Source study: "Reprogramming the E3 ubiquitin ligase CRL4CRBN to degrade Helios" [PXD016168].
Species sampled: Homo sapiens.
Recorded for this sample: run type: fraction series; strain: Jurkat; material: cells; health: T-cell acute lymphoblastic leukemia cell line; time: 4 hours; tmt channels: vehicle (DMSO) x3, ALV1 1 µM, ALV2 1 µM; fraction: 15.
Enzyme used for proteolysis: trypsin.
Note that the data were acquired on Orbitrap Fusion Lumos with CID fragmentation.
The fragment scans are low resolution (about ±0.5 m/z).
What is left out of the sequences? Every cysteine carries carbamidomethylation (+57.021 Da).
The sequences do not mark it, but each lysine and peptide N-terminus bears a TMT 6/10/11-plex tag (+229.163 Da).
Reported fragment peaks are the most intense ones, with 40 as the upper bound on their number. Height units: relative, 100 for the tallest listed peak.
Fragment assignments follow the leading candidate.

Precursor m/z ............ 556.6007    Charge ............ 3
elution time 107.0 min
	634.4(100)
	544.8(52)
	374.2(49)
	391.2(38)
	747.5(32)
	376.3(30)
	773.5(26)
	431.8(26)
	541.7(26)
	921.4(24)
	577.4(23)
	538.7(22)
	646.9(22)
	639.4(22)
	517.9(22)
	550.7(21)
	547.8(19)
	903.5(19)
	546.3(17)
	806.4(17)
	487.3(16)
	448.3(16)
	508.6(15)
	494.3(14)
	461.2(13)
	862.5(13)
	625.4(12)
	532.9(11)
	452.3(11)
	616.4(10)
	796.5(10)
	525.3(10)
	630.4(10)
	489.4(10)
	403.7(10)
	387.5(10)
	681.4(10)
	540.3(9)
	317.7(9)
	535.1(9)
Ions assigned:
391.2	y_3
577.4	y_4
806.4	y_7
403.7	y_7++
921.4	y_8
461.2	y_8++
487.3	b_2
862.5	b_5
546.3	b_8++
639.4	b_9++
903.5	y_8-H2O
630.4	b_9-H2O++
317.7	y_5++ or b_3++
374.2	y_3-NH3 or b_4++
517.9	y_9++ or b_7++
616.4	b_3-H2O or y_5-H2O
634.4	y_5 or b_3
747.5	b_4 or b_11++
550.7	precursor-H2O+++
Possible sequences: {"EQFLDGDGWTS(fo)R": "55%", "EQFLDGDGWT(fo)SR": "35%"}
The fragments leave the site open.
Protein: Calreticulin (CALR, P27797)
Residues: 25-36
Species: Homo sapiens
Neutral mass: 1666.780 Da